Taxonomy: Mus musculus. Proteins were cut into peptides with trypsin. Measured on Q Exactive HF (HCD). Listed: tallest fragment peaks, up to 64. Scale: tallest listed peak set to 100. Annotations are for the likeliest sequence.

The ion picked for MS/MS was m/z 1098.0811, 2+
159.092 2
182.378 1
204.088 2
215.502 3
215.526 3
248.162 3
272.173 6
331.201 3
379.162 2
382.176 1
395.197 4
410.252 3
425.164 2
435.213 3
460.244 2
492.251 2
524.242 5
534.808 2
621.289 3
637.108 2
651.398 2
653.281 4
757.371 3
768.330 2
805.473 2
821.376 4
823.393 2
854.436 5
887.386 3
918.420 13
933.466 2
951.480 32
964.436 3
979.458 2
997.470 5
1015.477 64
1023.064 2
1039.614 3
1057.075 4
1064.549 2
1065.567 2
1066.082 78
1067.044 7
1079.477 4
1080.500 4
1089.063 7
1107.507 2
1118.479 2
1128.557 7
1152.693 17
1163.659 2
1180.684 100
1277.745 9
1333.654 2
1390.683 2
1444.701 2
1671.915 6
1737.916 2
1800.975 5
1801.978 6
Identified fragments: y2+ +TK at 248.162, y3+ +M[Oxidation] at 395.197, y4+ +E at 524.242, y5+ +E at 653.281, y7+ +PA at 821.376, y8+ +P at 918.420, y9+ +P at 1015.477, y10+ +L at 1128.557, y12+ +YV at 1390.683, b4+ at 410.252, b8+ at 805.473, b11+ +YVL at 1180.684, b12+ +P at 1277.745, b16+ at 1671.915, b17+ +E at 1800.975, y3-CH4SO+ at 331.201, y4-CH4SO+ at 460.244, y7-CH4SO+ at 757.371, y9-CH4SO+ at 951.480, y9-H2O+ at 997.470, b11-NH3+ at 1163.659, a11+ at 1152.693, precursor-CH4SO++ at 1066.082, precursor-H2O++ at 1089.063, internal PPPAEE at 621.289, b17+ iso1 at 1801.978
Sequence: GPVRAPQVYVLPPPAEEM[Oxidation]TK
How sure: secure
PTMs: oxidation on M18
Elemental formula: C99H159N25O29S
Precursor error: +0.9 ppm
Share of listed intensity explained: 81%
Neutral mass: 2194.148 Da
Stretches of unproven order: G1-R4, A5-V8, Y9-V10, P14-A15, T19-K20